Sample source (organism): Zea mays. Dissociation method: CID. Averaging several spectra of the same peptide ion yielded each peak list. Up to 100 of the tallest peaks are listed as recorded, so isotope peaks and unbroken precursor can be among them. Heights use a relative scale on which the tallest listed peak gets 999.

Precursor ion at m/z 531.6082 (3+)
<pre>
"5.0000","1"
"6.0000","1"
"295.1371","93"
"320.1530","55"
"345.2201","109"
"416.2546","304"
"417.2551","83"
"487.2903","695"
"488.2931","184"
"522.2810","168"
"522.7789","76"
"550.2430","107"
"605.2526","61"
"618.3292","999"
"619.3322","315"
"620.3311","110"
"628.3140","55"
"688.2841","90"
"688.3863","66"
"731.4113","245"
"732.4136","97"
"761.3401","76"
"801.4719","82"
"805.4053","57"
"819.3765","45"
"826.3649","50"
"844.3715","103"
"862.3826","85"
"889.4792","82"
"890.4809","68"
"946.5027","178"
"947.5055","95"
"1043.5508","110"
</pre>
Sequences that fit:
- GVYETPGGTIMAAAVR: confident
Modified residues: none; Bond coverage: 10 of 15
What each peak is: 320.1530 (b3), 345.2201 (y3), 416.2546 (y4), 417.2551 (y4 isotope), 487.2903 (y5), 488.2931 (y5 isotope), 522.2810 (y11++), 522.7789 (y11++ isotope), 550.2430 (b5), 618.3292 (y6), 619.3322 (y6 isotope), 620.3311 (y6 2nd isotope), 628.3140 (y13-H2O++), 731.4113 (y7), 732.4136 (y7 isotope), 761.3401 (b8), 844.3715 (b9-H2O), 862.3826 (b9), 889.4792 (y9), 890.4809 (y9 isotope), 946.5027 (y10), 947.5055 (y10 isotope), 1043.5508 (y11)